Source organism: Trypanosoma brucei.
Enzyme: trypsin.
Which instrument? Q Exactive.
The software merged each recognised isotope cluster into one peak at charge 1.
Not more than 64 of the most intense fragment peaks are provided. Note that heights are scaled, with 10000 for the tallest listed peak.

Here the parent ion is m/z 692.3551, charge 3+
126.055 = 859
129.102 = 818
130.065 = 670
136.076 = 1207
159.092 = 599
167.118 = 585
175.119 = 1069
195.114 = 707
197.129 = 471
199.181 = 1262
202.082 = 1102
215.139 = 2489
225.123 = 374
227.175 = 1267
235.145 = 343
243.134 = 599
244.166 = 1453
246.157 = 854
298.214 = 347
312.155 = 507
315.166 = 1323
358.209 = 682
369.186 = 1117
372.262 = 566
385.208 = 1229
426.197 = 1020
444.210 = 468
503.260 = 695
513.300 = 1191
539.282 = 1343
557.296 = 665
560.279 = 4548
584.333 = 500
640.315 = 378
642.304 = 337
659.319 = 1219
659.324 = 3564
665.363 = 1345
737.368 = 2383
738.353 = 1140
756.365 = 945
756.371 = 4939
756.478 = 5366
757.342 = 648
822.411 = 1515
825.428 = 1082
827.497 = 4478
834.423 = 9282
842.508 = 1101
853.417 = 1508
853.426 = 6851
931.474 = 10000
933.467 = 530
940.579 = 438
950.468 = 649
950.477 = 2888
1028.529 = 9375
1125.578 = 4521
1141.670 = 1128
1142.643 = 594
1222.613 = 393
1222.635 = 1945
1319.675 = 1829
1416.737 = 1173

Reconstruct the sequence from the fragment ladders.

A neutral mass of 2074.043 Da follows from the precursor at m/z 692.3551 with charge 3+.

y ladder as read from the C-terminus, with water plus a proton (19.018) as the base:
y1 175.119: +156.101 = R
y ion 640.315: +465.196 = a gap, left open
y ion 737.368: +97.053 = P
y ion 834.423: +97.055 = P
y ion 931.474: +97.051 = P
y ion 1028.529: +97.055 = P
y ion 1125.578: +97.049 = P
y ion 1222.635: +97.057 = P
y ion 1319.675: +97.040 = P
y ion 1416.737: +97.062 = P
From the last y ion to the whole peptide (MH+): 658.31 = a gap, left open

From the N-terminus, the b series, with one proton (1.007) as its origin:
b2 227.175: +226.168 = a mass that would fit L/I + L/I
b3 298.214: +71.039 = A
b ion 659.319: +361.105 = a gap, left open
b ion 756.371: +97.052 = P
b ion 853.426: +97.055 = P
b ion 950.477: +97.051 = P

Sequence with mass gaps: [226.168 Da]A[361.105 Da]PPPPPPPP[465.196 Da]R.

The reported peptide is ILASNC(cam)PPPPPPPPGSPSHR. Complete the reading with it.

- IL: calculated 226.168, observed 226.168
- SNC(cam): calculated 361.106, observed 361.105
- GSPSH: calculated 465.197, observed 465.196
The peptide's calculated mass is 2074.042 Da.

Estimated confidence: high, 99%
Annotation:
PP-28 internal	167.118
y1	175.119
PP internal	195.114
a2	199.181
SN internal	202.082
b2	227.175
b3	298.214
y7(2+)	369.186
PGSPS internal	426.197
y6	640.315
b6	659.319
y7	737.368
b7-18	738.353
b7	756.371
a8	825.428
y8	834.423
b8	853.426
y9	931.474
b9	950.477
y10	1028.529
y11	1125.578
y12	1222.635
y13	1319.675
y14	1416.737